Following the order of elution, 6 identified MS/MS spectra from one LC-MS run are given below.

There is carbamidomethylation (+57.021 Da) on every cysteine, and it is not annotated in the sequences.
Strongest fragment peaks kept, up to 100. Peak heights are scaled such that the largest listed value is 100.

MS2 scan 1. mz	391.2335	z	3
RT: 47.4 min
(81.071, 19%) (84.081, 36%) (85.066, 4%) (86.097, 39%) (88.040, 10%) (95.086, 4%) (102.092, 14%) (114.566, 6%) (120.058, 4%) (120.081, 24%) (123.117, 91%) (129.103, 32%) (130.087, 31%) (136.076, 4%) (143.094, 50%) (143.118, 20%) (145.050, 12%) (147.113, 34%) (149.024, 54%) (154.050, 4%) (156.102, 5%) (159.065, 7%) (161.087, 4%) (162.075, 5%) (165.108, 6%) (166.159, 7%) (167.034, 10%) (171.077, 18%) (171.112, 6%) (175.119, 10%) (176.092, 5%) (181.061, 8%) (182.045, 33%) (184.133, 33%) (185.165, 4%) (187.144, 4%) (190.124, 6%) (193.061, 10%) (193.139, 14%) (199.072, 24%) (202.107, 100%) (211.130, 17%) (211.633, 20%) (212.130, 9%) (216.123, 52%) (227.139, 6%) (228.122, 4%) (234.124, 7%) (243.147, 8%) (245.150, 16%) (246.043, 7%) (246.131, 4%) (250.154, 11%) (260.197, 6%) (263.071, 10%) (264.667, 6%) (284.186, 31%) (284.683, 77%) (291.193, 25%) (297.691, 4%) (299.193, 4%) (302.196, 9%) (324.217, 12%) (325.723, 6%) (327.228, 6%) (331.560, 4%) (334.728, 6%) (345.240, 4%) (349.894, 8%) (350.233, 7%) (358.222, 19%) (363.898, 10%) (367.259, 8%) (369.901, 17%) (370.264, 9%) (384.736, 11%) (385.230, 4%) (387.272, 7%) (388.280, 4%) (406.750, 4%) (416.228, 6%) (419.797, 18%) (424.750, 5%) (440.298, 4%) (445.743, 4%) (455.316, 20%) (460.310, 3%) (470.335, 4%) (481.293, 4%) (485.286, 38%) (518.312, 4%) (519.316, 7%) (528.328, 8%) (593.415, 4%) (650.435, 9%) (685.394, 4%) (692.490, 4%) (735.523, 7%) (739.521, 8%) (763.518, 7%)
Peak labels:
- 147.113: y1 +K
- 260.197: y2 +L
- 187.144: y3^2 +L
- 470.335: y4 +P
- 739.521: y6 +IR
- 370.264: y6^2
- 419.797: y7^2 +V
- 455.316: y8^2 +A
- 263.071: b2 +DM[Oxidation]
- 129.103: y1-H2O
- 130.087: y1-NH3
- 199.072: b2-CH4SO
- 88.040: a1
- 369.901: p-CH4SO^3
- 385.230: p-H2O^3
- 84.081: immonium K-NH3
- 86.097: immonium L/I
Candidates: {"DM[Oxidation]AVIRPLLK": "high, 90%"}
Modifications: oxidation on M2; Monoisotopic mass: 1170.6795 Da; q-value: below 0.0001; Precursor neutral mass: 1170.679 Da; Residues the ladder does not order: D1-M2, I5-R6

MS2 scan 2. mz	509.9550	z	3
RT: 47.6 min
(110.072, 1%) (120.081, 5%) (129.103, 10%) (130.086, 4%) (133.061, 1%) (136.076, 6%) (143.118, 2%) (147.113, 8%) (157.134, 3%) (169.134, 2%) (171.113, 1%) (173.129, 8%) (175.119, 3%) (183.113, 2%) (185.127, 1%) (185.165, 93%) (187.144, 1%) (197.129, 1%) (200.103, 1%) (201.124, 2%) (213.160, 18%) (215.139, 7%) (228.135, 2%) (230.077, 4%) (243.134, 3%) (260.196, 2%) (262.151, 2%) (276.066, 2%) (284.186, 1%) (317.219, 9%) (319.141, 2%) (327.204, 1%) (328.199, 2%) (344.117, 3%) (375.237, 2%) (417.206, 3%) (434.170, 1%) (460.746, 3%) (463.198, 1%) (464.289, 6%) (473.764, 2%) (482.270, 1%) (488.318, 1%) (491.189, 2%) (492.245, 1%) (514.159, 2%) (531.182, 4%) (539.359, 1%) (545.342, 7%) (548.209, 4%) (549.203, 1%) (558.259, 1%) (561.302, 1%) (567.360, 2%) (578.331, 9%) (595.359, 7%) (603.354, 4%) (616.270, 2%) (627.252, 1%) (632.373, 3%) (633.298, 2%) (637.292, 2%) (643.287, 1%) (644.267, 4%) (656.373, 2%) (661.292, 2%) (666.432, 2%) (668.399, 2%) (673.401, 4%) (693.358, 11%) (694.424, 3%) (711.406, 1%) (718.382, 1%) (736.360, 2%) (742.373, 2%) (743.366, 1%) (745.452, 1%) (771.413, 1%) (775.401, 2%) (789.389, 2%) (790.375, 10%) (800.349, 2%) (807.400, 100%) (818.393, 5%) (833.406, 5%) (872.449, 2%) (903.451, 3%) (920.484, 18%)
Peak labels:
- 175.119: y1 +R
- 262.151: y2 +S
- 375.237: y3 +I
- 488.318: y4 +L
- 545.342: y5 +G
- 673.401: y6 +Q
- 185.127: b2 +LA
- 742.373: b7
- 656.373: y6-NH3
- 328.199: y6-H2O^2
- 157.134: a2
Candidates: {"LAKENEGLQGLISR": "high, 90%"}
Modifications: none; Monoisotopic mass: 1526.8417 Da; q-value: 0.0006; Precursor neutral mass: 1526.843 Da; Residues the ladder does not order: L1-A2, K3-G7
Apparently also in the isolation window: VINDNFGIK (2+, m/z 510.28): y1 147.113, b2 213.160, y2 260.196, y3 317.219, b3 327.204, y4 464.289, y5 578.331, y6 693.358, y7 807.400, y8 920.484

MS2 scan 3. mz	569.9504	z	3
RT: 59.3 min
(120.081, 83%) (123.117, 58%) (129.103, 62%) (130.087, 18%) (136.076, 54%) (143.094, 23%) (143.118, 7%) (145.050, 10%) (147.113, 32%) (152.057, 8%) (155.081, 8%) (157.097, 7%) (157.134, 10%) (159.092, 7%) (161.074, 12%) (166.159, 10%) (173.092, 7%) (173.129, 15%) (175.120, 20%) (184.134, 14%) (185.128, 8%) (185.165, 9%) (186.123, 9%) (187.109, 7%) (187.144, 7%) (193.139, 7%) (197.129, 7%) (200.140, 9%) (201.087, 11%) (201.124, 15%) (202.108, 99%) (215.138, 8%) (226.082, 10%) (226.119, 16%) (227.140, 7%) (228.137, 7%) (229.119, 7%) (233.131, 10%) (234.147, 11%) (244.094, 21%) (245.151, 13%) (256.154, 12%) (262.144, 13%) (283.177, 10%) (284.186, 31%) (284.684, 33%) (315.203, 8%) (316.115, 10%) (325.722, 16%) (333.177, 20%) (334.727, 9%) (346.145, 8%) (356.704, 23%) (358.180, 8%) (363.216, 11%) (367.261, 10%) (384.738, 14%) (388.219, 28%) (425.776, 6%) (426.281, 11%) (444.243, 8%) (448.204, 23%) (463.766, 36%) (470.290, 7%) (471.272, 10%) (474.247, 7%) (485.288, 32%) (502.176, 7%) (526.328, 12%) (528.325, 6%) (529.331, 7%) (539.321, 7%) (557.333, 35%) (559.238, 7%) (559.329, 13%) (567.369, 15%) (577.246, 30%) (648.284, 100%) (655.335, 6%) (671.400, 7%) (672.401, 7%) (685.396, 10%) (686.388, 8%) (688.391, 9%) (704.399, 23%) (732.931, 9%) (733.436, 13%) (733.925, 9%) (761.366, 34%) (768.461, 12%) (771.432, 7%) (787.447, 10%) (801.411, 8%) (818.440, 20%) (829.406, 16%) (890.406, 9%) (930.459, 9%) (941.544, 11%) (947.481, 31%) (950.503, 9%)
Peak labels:
- 147.113: y1 +K
- 262.144: y2 +D
- 333.177: y3 +A
- 448.204: y4 +D
- 577.246: y5 +E
- 648.284: y6 +A
- 761.366: y7 +L
- 890.406: y8 +E
- 315.203: b3 +KSV
- 444.243: b4 +E
- 557.333: b5 +L
- 704.399: b6 +F
- 818.440: b7 +N
- 947.481: b8 +E
- 474.247: b8^2
- 129.103: y1-H2O
- 130.087: y1-NH3
- 559.238: y5-H2O
- 539.321: b5-H2O
- 686.388: b6-H2O
- 801.411: b7-NH3
- 930.459: b8-NH3
- 529.331: a5
- 316.115: AED internal
- 120.081: immonium F
Candidates: {"KSVELFNELAEDADK": "very high, 99%"}
Modifications: none; Monoisotopic mass: 1706.8363 Da; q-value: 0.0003; Precursor neutral mass: 1706.829 Da; Residues the ladder does not order: K1-V3

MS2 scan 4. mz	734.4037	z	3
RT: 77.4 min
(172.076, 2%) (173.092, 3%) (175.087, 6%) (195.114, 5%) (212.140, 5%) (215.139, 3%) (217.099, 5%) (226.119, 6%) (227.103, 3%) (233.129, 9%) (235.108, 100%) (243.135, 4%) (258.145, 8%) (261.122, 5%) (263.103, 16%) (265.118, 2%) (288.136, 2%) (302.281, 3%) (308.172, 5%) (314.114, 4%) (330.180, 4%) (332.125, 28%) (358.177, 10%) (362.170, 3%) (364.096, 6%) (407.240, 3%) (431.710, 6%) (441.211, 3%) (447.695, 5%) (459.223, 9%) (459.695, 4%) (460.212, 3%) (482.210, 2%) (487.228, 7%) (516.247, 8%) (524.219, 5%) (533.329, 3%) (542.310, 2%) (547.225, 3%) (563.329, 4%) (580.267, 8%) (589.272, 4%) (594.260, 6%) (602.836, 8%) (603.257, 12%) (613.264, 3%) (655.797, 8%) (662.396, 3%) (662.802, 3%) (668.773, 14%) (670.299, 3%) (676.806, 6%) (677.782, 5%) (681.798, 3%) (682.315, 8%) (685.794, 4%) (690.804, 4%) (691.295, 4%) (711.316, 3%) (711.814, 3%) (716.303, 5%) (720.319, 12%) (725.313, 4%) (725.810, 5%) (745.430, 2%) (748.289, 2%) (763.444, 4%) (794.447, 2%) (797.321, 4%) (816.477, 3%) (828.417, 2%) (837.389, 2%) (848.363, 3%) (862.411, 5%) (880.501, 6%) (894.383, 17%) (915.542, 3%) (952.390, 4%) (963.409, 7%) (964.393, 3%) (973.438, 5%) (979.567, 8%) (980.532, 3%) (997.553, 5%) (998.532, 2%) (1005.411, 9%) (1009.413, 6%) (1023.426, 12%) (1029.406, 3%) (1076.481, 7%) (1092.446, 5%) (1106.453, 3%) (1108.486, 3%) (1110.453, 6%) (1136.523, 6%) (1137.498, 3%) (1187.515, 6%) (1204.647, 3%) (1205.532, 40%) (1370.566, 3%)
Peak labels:
- 533.329: y5
- 1204.647: y11
- 602.836: y11^2
- 308.172: b3 +GIH
- 407.240: b4 +V
- 563.329: b6 +GV
- 662.396: b7 +V
- 763.444: b8 +T
- 997.553: b10 +FS
- 215.139: y4-NH3^2
- 816.477: y8-CH4SO
- 745.430: b8-H2O
Candidates: {"GIHVGVVTFSPQVSM[Oxidation]ISSVLK": "high, 90%"}
Modifications: oxidation on M15; Monoisotopic mass: 2200.1926 Da; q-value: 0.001; Precursor neutral mass: 2200.189 Da; Residues the ladder does not order: G1-H3, G5-V6, F9-S10, P11-I16, S17-K21

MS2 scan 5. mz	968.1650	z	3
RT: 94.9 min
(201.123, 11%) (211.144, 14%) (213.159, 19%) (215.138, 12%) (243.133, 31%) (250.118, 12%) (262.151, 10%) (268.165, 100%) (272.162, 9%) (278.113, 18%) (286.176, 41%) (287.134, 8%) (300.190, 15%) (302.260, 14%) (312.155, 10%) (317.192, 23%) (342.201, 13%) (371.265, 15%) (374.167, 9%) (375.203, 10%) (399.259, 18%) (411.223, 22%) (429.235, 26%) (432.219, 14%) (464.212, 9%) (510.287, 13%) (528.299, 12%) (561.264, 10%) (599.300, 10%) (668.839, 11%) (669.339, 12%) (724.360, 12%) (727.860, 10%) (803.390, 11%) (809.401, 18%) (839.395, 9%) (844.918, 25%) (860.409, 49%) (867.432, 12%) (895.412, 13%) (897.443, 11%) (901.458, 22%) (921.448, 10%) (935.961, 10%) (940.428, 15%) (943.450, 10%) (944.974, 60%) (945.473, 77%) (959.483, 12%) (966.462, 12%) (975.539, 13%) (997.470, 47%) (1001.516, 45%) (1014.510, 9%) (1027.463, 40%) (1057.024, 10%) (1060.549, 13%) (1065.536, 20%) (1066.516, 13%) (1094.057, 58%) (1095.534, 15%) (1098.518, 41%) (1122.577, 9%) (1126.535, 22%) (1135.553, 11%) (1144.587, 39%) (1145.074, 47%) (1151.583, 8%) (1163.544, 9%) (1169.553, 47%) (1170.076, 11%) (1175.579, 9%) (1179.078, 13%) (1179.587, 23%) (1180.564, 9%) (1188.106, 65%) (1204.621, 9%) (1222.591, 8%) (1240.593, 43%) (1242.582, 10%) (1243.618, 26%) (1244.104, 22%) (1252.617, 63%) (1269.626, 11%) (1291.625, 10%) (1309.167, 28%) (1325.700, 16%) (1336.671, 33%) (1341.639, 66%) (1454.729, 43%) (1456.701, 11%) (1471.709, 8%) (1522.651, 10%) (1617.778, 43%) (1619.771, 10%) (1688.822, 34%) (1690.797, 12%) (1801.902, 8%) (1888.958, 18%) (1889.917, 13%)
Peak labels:
- 317.192: y3 +AAR
- 432.219: y4 +D
- 561.264: y5 +E
- 803.390: y7 +LE
- 860.409: y8 +G
- 997.470: y9 +H
- 1098.518: y10 +T
- 1169.553: y11 +A
- 1240.593: y12 +A
- 1341.639: y13 +T
- 1454.729: y14 +L
- 727.860: y14^2
- 1617.778: y15 +Y
- 809.401: y15^2
- 1688.822: y16 +A
- 844.918: y16^2
- 1801.902: y17 +L
- 1888.958: y18 +S
- 944.974: y18^2
- 1001.516: y19^2 +I
- 1065.536: y20^2 +Q
- 1094.057: y21^2 +G
- 1144.587: y22^2 +T
- 1188.106: y23^2 +S
- 1252.617: y24^2 +E
- 1309.167: y25^2 +L
- 286.176: b3 +VSV
- 399.259: b4 +L
- 528.299: b5 +E
- 901.458: b9
- 1222.591: y12-H2O
- 935.961: y18-H2O^2
- 1057.024: y20-NH3^2
- 1135.553: y22-H2O^2
- 1179.078: y23-H2O^2
- 1179.587: y23-NH3^2
- 1243.618: y24-H2O^2
- 1244.104: y24-NH3^2
- 268.165: b3-H2O
- 510.287: b5-H2O
- 371.265: a4
- 201.123: IS internal
- 213.159: VL internal
- 215.138: LT internal
- 243.133: LE internal
- 272.162: SLA internal
- 287.134: TGQ internal
- 300.190: SVL internal
- 342.201: VLE internal
- 374.167: STGQ internal
- 429.235: SVLE internal
- 945.473: y18^2+i
Candidates: {"VSVLESTGQISLAYLTAATHGLEEDAAR": "very high, 99%"}
Modifications: none; Monoisotopic mass: 2901.4720 Da; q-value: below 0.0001; Precursor neutral mass: 2901.473 Da; Residues the ladder does not order: V1-V3, L22-E23, A26-R28

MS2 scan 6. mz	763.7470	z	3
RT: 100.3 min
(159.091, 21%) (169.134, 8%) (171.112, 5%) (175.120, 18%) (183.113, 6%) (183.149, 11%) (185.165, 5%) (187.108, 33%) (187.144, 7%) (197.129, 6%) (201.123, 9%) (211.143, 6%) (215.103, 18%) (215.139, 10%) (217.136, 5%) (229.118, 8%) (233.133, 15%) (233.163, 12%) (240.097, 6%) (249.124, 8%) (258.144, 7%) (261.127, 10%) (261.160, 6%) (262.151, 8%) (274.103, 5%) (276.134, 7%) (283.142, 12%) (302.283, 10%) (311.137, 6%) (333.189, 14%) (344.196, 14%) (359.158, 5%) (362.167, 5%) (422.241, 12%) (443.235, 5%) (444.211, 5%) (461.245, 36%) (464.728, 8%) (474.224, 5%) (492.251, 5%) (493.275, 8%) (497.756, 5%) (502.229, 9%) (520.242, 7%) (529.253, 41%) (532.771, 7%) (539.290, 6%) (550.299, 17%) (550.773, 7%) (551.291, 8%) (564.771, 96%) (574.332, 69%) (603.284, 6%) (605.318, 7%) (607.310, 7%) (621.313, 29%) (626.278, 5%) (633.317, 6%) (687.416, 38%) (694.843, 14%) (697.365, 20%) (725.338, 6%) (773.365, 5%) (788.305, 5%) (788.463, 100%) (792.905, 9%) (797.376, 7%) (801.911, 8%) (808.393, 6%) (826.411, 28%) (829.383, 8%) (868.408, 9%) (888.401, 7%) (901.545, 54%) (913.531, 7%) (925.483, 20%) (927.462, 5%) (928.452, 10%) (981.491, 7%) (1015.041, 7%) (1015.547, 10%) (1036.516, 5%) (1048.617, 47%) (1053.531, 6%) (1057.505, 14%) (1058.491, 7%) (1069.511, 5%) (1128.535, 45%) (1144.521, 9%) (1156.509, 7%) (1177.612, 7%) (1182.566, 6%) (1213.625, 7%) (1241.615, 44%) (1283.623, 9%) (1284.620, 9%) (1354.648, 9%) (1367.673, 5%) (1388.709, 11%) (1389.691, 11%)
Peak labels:
- 175.120: y1 +R
- 262.151: y2 +S
- 333.189: y3 +A
- 461.245: y4 +Q
- 574.332: y5 +L
- 687.416: y6 +L
- 788.463: y7 +T
- 901.545: y8 +L
- 1048.617: y9 +F
- 1015.041: y18^2
- 261.127: b2 +M[Oxidation]L
- 603.284: b5 +GER
- 829.383: b7 +PE
- 928.452: b8 +V
- 464.728: b8^2
- 1057.505: b9 +E
- 529.253: b9^2
- 1128.535: b10 +A
- 564.771: b10^2
- 1241.615: b11 +L
- 621.313: b11^2
- 1388.709: b12 +F
- 694.843: b12^2
- 801.911: b14^2 +LT
- 443.235: y4-H2O
- 197.129: b2-CH4SO
- 539.290: b5-CH4SO
- 520.242: b9-H2O^2
- 792.905: b14-H2O^2
- 233.133: a2
- 1213.625: a11
- 171.112: LG internal
- 187.144: LT-CO internal
- 201.123: EV-CO internal
- 215.139: LT internal
- 229.118: EV internal
- 233.163: LF-CO internal
- 261.160: LF internal
- 1015.547: y18^2+i
Candidates: {"M[Oxidation]LGERPEVEALFLTLLQASR": "very high, 99%"}
Modifications: oxidation on M1; Monoisotopic mass: 2288.2199 Da; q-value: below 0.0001; Precursor neutral mass: 2288.219 Da; Residues the ladder does not order: M1-L2, G3-R5, P6-E7
Apparently also in the isolation window: DVFTGIGSEVTEQVEFGAFQK (3+, m/z 763.37): b2 215.103, y3 422.241, y4 493.275, y5 550.299, y6 697.365, y7 826.411, y8 925.483, y9 1053.531, y11 1283.623

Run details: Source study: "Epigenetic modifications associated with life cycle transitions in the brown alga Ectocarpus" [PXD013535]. Material from Ectocarpus siliculosus was analysed. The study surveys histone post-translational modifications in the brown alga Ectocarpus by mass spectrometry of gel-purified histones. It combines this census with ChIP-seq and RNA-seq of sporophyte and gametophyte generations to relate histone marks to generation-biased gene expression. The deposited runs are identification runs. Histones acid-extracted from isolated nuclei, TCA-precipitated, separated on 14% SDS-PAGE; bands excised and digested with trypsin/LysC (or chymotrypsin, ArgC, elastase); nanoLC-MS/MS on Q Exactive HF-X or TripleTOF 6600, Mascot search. Recorded for this sample: strain: Ec32; material: histones from isolated nuclei; extract: acid-extracted histones, SDS-PAGE gel band, protease digest. Enzyme used for proteolysis: trypsin. The fragmentation method was HCD, and the measurements were made on Q Exactive HF-X.